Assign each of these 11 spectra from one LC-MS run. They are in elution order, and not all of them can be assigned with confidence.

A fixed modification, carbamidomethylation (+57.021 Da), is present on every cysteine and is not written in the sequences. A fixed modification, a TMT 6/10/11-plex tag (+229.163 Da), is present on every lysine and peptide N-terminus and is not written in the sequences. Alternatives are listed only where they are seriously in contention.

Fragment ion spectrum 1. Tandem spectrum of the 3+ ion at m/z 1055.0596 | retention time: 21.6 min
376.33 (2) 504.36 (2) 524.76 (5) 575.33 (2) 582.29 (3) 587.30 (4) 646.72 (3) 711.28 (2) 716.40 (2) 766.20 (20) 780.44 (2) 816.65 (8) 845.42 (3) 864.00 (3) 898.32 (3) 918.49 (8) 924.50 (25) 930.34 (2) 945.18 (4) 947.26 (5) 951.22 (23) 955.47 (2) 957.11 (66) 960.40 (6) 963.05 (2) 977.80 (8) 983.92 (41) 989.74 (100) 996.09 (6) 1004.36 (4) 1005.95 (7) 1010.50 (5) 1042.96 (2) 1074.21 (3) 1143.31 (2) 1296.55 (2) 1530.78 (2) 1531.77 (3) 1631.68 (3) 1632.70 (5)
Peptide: ELDEEDNS(ph)S(ph)S(ph)S(ph)EEDRESTAQK
Chance of being right: 85%
Alternatives: nothing close
Calculated mass: 3162.1647 Da; Organism: Homo sapiens; Order not fixed by the main ion series: E1-D3, N7-S11, D14-T18
Peaks accounted for:
- 376.33: y1
- 504.36: y2
- 575.33: y3
- 582.29: y8(2+)
- 587.30: b3
- 646.72: y9(2+)
- 711.28: y10(2+)
- 716.40: b4
- 816.65: y17(3+)
- 845.42: b5
- 960.40: b6

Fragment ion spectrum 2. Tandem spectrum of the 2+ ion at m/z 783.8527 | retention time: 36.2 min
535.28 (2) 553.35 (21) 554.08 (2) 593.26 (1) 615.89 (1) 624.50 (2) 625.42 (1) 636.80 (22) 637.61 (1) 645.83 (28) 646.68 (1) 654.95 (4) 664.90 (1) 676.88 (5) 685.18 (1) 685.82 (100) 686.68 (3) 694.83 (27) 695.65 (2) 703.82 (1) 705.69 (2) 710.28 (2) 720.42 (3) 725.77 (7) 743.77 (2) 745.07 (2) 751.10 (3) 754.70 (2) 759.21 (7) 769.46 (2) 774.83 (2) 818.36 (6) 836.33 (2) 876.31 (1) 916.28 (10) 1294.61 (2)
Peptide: S(ph)LT(ph)RS(ph)PPAIR
Chance of being right: 85%
Alternatives: nothing close
Calculated mass: 1565.6972 Da; Organism: Homo sapiens; Order not fixed by the main ion series: S1-R4, P6-R10
Peaks accounted for:
- 535.28: y5-H2O
- 553.35: y5
- 593.26: b3-H3PO4
- 720.42: y6
- 774.83: precursor-H2O(2+)
- 916.28: b5-H3PO4
- 1294.61: b9-H3PO4

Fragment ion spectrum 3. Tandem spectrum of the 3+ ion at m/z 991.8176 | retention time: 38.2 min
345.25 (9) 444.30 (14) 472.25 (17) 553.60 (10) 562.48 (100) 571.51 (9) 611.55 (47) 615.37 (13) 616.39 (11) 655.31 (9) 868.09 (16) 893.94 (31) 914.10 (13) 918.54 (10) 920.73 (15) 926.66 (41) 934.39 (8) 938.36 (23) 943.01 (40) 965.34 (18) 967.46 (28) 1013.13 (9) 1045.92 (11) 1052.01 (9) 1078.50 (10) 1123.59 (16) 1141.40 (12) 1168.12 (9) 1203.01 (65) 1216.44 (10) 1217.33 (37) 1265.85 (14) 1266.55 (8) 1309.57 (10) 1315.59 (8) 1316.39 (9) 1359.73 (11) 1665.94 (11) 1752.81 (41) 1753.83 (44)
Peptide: DVPGGGPSSSAPAGAEADGPKAS(ph)PEAR
Chance of being right: 70%
Alternatives: DVPGGGPSSS(ph)APAGAEADGPKASPEAR [10%]; DVPGGGPSS(ph)SAPAGAEADGPKASPEAR [5%]; DVPGGGPS(ph)SSAPAGAEADGPKASPEAR [5%]
Same sequence; the site is what is uncertain.
Organism: Homo sapiens
Peaks accounted for under the best match:
- 345.25: b1
- 444.30: b2
- 472.25: y4
- 562.48: y9-H3PO4(2+)
- 571.51: b11(2+)
- 611.55: y9(2+) or y16(3+)
- 655.31: b5 or b13(2+)
- 868.09: b18-H2O(2+) or y16-H3PO4(2+)
- 965.34: b9-H2O
- 1141.40: b11
- 1168.12: b22(2+) or y24-H3PO4(2+)
- 1203.01: b23-H3PO4(2+)
- 1217.33: y24(2+)
- 1265.85: y25(2+)
- 1309.57: b13
- 1315.59: y26(2+) or b25-H3PO4(2+)
- 1752.81: b18
- 1753.83: b18 M+1

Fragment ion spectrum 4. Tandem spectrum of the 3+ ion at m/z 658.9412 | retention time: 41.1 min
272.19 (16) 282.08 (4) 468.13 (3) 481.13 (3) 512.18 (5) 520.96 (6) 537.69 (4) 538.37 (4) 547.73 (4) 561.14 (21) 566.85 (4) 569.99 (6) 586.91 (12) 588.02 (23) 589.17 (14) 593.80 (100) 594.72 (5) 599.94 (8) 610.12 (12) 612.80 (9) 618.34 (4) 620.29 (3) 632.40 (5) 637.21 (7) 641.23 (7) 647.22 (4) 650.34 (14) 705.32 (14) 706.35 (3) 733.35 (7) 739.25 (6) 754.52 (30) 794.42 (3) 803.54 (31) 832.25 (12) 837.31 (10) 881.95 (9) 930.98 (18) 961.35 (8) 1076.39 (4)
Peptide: S(ph)APAS(ph)PTHPGLMS(ph)PR
Chance of being right: 75%
Alternatives: SAPAS(ph)PT(ph)HPGLMS(ph)PR [10%]; S(ph)APASPT(ph)HPGLMS(ph)PR [5%]
Same sequence; the site is what is uncertain.
Organism: Homo sapiens
Peaks accounted for under the best match:
- 272.19: y2
- 468.13: b2
- 520.96: b8-H3PO4(2+)
- 537.69: y10-H3PO4(2+)
- 561.14: b8-H2O(2+) or b8-NH3(2+)
- 586.91: y10(2+)
- 705.32: b5-H3PO4 or y13-H3PO4(2+)
- 739.25: y7-H3PO4
- 754.52: y13(2+)
- 803.54: b13-H3PO4(2+)
- 837.31: y7

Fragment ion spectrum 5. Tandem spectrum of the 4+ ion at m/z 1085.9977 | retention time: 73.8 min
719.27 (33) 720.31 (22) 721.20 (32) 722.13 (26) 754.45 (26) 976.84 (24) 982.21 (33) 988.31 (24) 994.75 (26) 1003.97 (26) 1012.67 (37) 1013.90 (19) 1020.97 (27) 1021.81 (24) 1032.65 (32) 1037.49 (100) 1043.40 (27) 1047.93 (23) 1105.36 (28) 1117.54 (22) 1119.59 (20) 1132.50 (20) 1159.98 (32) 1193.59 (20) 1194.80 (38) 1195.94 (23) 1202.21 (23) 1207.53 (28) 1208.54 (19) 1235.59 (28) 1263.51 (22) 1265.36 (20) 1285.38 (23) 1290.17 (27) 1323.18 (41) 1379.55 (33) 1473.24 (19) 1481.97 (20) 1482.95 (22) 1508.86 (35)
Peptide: SFEQPSSEASVEDS(ph)NQADVKSDEETDDGVDDLK as its M+1 isotope
Chance of being right: 10%
Alternatives: CFEFESAT(ph)QRPIDRQRYDENEDLSDVEEIVSVR [10%]; SFEQPS(ph)SEASVEDSNQADVKSDEETDDGVDDLK as its M+1 isotope [5%]; SFEQPSSEAS(ph)VEDSNQADVKSDEETDDGVDDLK as its M+1 isotope [5%]
Peaks accounted for under the best match:
- 719.27: y4
- 721.20: b4
- 754.45: b12(2+)
- 1012.67: y14(2+)
- 1105.36: y8
- 1119.59: y16(2+)
- 1481.97: y22(2+) or y23-H3PO4(2+)

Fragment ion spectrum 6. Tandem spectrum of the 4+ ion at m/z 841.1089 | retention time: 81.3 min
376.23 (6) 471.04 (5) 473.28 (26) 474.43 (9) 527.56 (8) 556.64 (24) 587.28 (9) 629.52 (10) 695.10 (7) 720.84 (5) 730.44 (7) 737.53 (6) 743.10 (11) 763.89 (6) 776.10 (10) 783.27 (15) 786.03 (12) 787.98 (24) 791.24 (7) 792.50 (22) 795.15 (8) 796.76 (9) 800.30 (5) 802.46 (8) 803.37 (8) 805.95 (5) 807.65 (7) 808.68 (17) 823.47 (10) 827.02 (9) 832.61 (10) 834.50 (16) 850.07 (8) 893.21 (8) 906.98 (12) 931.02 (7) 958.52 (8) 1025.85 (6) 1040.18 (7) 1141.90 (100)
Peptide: EAGIAAESLGEMAES(ph)S(ph)GVS(ph)EEAAENPK
Chance of being right: 40%
Alternatives: nothing close
Peaks accounted for:
- 376.23: y1
- 473.28: y2
- 474.43: y2 M+1
- 587.28: y3
- 629.52: b11(2+)
- 730.44: b13(2+)
- 786.03: b14-H2O(2+)
- 795.15: b14(2+)
- 958.52: b8
- 1040.18: b18(2+)

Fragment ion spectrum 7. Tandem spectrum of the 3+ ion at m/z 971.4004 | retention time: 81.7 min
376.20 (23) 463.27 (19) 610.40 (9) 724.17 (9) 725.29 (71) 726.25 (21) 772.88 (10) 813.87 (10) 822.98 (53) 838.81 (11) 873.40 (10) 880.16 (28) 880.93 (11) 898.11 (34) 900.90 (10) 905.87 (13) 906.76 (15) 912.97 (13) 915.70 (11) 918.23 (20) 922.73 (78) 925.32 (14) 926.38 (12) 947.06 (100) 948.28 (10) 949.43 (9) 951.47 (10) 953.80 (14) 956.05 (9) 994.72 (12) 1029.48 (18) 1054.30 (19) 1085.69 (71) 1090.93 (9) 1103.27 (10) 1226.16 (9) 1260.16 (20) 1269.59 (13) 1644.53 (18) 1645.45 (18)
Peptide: GQES(ph)S(ph)S(ph)DQEQVDVESIDFSK
Chance of being right: 75%
Alternatives: nothing close
Peaks accounted for:
- 376.20: y1
- 463.27: y2
- 610.40: y3
- 724.17: b10-H3PO4(2+)
- 725.29: y4
- 726.25: y4 M+1
- 813.87: b11-H2O(2+)
- 822.98: b11(2+)
- 880.16: b12(2+)
- 925.32: y6
- 947.06: b6-H3PO4
- 994.72: b14(2+)
- 1054.30: y7
- 1085.69: b16-H2O(2+)
- 1103.27: b17-H3PO4(2+)
- 1260.16: b19-H2O(2+) or a8
- 1644.53: b11
- 1645.45: b11 M+1

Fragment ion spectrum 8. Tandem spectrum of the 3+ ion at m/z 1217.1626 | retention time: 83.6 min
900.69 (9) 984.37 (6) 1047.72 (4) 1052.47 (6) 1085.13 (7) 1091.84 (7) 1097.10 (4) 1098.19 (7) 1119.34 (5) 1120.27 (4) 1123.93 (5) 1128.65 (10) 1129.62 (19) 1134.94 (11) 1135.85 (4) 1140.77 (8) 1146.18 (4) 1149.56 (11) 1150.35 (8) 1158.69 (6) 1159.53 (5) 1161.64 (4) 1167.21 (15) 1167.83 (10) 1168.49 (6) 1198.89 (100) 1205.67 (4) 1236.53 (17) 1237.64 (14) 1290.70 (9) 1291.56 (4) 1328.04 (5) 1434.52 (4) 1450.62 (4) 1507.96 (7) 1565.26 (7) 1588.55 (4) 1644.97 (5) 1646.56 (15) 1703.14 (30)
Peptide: AAEEDETQNQHDDSS(ph)SDSGTPSGPDFNYILN
Chance of being right: 20%
Alternatives: AAEEDETQNQHDDSSS(ph)DSGTPSGPDFNYILN [20%]; AAEEDETQNQHDDS(ph)SSDSGTPSGPDFNYILN [15%]; AAEEDETQNQHDDSSSDS(ph)GTPSGPDFNYILN [15%]
Same sequence; the site is what is uncertain.
Peaks accounted for under the best match:
- 900.69: b14(2+)
- 1052.47: y9
- 1085.13: b17(2+)
- 1128.65: b18(2+)
- 1158.69: b20-H3PO4(2+)
- 1198.89: b20-H2O(2+) or b20-NH3(2+)
- 1236.53: y11
- 1237.64: y11 M+1
- 1290.70: b22-H2O(2+)
- 1646.56: b28(2+)
- 1703.14: b29(2+)

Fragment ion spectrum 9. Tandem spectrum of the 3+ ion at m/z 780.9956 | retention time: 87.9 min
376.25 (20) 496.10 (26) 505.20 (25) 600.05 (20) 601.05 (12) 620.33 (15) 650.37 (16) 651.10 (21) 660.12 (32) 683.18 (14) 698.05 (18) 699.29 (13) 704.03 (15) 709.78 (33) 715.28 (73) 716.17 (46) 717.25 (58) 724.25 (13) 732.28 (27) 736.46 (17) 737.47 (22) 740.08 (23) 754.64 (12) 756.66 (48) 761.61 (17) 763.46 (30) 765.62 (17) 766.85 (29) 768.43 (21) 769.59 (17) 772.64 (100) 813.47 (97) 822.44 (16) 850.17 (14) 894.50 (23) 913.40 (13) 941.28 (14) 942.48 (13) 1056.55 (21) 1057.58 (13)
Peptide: EPAPLLSAQYETLS(ph)DS(ph)DD as its M+1 isotope
Chance of being right: 35%
Alternatives: EPAPLLS(ph)AQYETLSDS(ph)DD as its M+1 isotope [10%]; EPAPLLS(ph)AQYETLS(ph)DSDD as its M+1 isotope [5%]
Same sequence; the site is what is uncertain.
Peaks accounted for under the best match:
- 600.05: y5-H3PO4
- 650.37: b10(2+)
- 698.05: y5
- 715.28: b11(2+)
- 737.47: b5
- 756.66: b12-H2O(2+)
- 765.62: b12(2+)
- 822.44: b13(2+) or a6

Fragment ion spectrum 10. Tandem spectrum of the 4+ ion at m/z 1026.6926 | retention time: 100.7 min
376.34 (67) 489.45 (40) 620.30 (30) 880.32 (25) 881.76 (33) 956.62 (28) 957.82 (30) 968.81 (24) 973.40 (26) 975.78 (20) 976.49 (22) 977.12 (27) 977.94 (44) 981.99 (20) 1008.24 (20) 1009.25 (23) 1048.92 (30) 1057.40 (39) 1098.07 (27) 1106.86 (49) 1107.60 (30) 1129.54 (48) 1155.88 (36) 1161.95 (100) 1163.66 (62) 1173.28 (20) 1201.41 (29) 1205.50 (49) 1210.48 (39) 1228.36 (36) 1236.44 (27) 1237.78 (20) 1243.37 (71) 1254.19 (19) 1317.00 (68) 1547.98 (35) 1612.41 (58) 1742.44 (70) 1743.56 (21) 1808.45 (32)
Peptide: STEHLS(ph)PNDNENDTSYVIES(ph)DEDLEMEMLK as its M+1 isotope
Chance of being right: 60%
Alternatives: S(ph)TEHLSPNDNENDTSYVIES(ph)DEDLEMEMLK as its M+1 isotope [10%]; ST(ph)EHLSPNDNENDTSYVIES(ph)DEDLEMEMLK as its M+1 isotope [5%]
Same sequence; the site is what is uncertain.
Peaks accounted for under the best match:
- 376.34: y1
- 489.45: y2
- 620.30: y3
- 880.32: y5
- 881.76: b13(2+)
- 975.78: b15(2+)
- 1048.92: b16-NH3(2+) or b16-H2O(2+)
- 1057.40: b16(2+)
- 1098.07: b17-H2O(2+)
- 1106.86: b17(2+)
- 1163.66: b18(2+)
- 1228.36: b19(2+)
- 1236.44: y19-H3PO4(2+)
- 1237.78: y8
- 1547.98: b24(2+)
- 1612.41: b25(2+)
- 1742.44: b27(2+)

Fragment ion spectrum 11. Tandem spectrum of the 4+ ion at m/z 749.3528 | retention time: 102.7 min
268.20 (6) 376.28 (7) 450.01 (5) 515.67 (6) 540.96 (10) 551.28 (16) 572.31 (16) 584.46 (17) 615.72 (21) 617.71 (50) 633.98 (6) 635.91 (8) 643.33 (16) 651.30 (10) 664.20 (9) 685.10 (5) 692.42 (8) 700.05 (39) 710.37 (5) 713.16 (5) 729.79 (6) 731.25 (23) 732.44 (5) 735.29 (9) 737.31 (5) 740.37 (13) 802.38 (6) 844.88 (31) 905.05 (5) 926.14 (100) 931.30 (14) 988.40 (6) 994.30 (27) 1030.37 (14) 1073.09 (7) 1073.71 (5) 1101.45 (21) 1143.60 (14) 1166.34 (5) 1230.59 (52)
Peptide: EEPDSENIPQELLSNLGHPES(ph)PPR as its M+1 isotope
Chance of being right: 60%
Alternatives: EEPDSENIPQ(deam)ELLSNLGHPES(ph)PPR [25%]
The 1 Da shift has two readings: isotope or deamidation.
Organism: Homo sapiens
Peaks accounted for under the best match:
- 515.67: b7(2+)
- 572.31: b8(2+)
- 617.71: y16(3+)
- 635.91: y11(2+)
- 643.33: y12-H3PO4(2+)
- 664.20: y6-H3PO4
- 692.42: y12(2+)
- 700.05: y13-H3PO4(2+) or b4
- 926.14: y16(2+)
- 1030.37: b7
- 1143.60: b8
- 1166.34: y10-NH3

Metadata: The biological source of the sample is Homo sapiens. Conditions of this sample: strain: HEK293T; material: cells; extract: phosphopeptide enrichment (Fe-NTA); fraction: 3. Protease for the digest: trypsin. Mass spectrometer: Orbitrap Fusion Lumos. Fragmentation method: CID. The fragment scans are low resolution (about ±0.5 m/z).